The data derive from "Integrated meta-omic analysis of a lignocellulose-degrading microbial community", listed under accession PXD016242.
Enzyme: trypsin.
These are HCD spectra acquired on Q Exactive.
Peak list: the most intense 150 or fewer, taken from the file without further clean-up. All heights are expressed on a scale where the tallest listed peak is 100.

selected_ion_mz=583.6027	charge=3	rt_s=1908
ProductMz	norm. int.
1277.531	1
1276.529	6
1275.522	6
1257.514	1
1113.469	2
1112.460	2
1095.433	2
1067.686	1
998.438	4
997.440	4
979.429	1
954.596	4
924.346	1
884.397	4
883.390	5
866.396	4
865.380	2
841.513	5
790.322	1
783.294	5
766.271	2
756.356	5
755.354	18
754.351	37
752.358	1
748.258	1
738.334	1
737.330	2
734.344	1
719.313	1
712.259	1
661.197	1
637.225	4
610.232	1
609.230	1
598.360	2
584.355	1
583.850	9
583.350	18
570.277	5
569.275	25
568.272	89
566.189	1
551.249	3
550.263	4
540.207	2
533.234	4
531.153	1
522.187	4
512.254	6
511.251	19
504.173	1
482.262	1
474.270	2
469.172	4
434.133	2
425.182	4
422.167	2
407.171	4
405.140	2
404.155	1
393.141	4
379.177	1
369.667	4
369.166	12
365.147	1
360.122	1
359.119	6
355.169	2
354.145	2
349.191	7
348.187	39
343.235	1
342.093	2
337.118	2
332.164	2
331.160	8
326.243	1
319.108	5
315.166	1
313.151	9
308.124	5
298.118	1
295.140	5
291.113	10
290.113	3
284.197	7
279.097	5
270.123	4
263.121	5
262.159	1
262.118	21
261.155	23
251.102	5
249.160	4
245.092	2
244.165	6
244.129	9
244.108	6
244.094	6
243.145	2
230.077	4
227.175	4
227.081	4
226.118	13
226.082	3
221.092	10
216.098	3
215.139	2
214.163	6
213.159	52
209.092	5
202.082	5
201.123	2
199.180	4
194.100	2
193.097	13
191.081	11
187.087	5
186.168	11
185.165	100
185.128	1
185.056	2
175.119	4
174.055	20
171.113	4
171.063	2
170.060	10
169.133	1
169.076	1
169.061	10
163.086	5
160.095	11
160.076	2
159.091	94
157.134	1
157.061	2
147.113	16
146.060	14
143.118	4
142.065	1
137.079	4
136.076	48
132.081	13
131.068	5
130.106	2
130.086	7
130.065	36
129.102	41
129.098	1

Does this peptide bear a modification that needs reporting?
Yes, it has oxidation to kynurenine on W4.

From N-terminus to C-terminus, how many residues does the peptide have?
Residues: 14.

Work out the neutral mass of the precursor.
1747.786 Da, obtained as 3 × (m/z − 1.00728).

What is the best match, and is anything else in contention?
LVAW[Trp->Kynurenin]YDNEWGYSNK (0.90)

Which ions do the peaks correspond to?
y1-H2O+	129.102
y1-NH3+	130.086
y1-H2O+ iso1	130.106
imm. Y	136.076
imm. Y iso1	137.079
int(VA-CO)	143.118
y1+	147.113
imm. W	159.091
imm. W iso1	160.095
int(VA)	171.113
a2+	185.165
a2+ iso1	186.168
int(GY-CO)	193.097
int(GY-CO) iso1	194.100
int(SN)	202.082
b2+	213.159
b2+ iso1	214.163
int(NE-CO)	216.098
int(GY)	221.092
int(NE-H2O)	226.082
int(DN)	230.077
y2-H2O+	243.145
int(NE)	244.094
int(WG)	244.108
y2-NH3+	244.129
int(YS)	251.102
y2+	261.155
int(AW[Trp->Kynurenin])	262.118
y2+ iso1	262.159
int(AW[Trp->Kynurenin]) iso1	263.121
int(YD)	279.097
b3+	284.197
int(GYS-H2O)	290.113
int(GYS)	308.124
y3-NH3+	331.160
y3-NH3+ iso1	332.164
y3+	348.187
y3+ iso1	349.191
int(W[Trp->Kynurenin]Y)	354.145
int(DNE)	359.119
int(DNE) iso1	360.122
int(YSN)	365.147
y6-NH3++	369.166
y6-NH3++ iso1	369.667
int(YDN)	393.141
int(WGY)	407.171
int(GYSN)	422.167
int(AW[Trp->Kynurenin]Y)	425.182
int(W[Trp->Kynurenin]YD)	469.172
b4+	474.270
y4+	511.251
y4+ iso1	512.254
int(AW[Trp->Kynurenin]YD)	540.207
y5-H2O+	550.263
y5-NH3+	551.249
y5+	568.272
y5+ iso1	569.275
y5+ iso2	570.277
b6-H2O+	734.344
y6-NH3+	737.330
y6-NH3+ iso1	738.334
b6+	752.358
y6+	754.351
y6+ iso1	755.354
y6+ iso2	756.356
y7-H2O+	865.380
b7+	866.396
y7+	883.390
y7+ iso1	884.397
y8-H2O+	979.429
y8+	997.440
y8+ iso1	998.438
y9-NH3+	1095.433
y9+	1112.460
y9+ iso1	1113.469
y10-H2O+	1257.514
y10+	1275.522
y10+ iso1	1276.529
y10+ iso2	1277.531

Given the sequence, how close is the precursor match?
The m/z should be 583.6020 in theory, so the error is +1.2 ppm.

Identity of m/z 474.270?
The peak at m/z 474.270 belongs to b4+, i.e. the first 4 residues (LVAW), charge 1+.

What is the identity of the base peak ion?
The ion a2+ accounts for m/z 185.165: the first 2 residues (LV), charge 1+, minus CO.

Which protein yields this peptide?
Glyceraldehyde-3-phosphate dehydrogenase (Cthe_0137, A3DBP9, Acetivibrio thermocellus), residues 309 to 322.